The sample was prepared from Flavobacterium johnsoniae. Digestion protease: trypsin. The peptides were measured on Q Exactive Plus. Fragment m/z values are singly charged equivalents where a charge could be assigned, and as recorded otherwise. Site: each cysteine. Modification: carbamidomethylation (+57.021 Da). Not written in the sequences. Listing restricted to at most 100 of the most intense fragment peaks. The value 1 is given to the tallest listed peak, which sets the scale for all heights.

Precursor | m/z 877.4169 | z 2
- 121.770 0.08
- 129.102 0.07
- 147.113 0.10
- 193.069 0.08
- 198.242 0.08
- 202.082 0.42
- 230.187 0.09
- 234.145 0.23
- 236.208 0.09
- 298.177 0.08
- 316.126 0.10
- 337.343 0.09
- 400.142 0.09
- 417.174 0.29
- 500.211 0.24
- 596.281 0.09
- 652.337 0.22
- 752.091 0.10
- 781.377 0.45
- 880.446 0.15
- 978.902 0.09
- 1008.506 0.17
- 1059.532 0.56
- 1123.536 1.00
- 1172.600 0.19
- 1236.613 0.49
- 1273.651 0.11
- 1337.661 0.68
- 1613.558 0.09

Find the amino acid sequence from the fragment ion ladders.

Precursor: m/z 877.4169; charge: 2+; neutral mass: 1752.819 Da.

For the y series, read from the C-terminus and start from water plus a proton (19.018):
y1 147.113: +128.095 = K
y2 234.145: +87.032 = S
y? 652.337: +418.192 = an unassigned stretch
y? 781.377: +129.040 = E
y? 880.446: +99.069 = V
y? 1008.506: +128.060 = Q
y? 1123.536: +115.030 = D
y? 1236.613: +113.077 = L/I
y? 1337.661: +101.048 = T
Taking the last y ion from MH+ leaves 416.17 = an unassigned stretch

The b ladder begins at 1.007 (a proton) and is read from the N-terminus:
b2 202.082: +201.075 = possibly N + S (order not shown)
b3 316.126: +114.044 = N
b4 417.174: +101.048 = T

So far the sequence reads [gap 201.075]NTTLDQVE[gap 418.192]SK, with masses in place of the unread parts. Leu and Ile weigh the same, so both are written L.

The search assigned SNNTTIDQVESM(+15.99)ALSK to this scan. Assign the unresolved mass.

201.075 = SN (calculated 201.075)
418.192 = SM(+15.99)AL (calculated 418.189)
The whole peptide comes to 1752.820 Da, against 1752.819 measured.

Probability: 99%
What each peak is: 1123.536 = y10, 1337.661 = y12, 1059.532 = y10-CH4SO, 1236.613 = y11, 781.377 = y7, 202.082 = b2, 417.174 = b4, 500.211 = b5-H2O, 234.145 = y2, 652.337 = y6, 1008.506 = y9, 880.446 = y8, 147.113 = y1, 316.126 = b3, 400.142 = b4-NH3, 129.102 = y1-H2O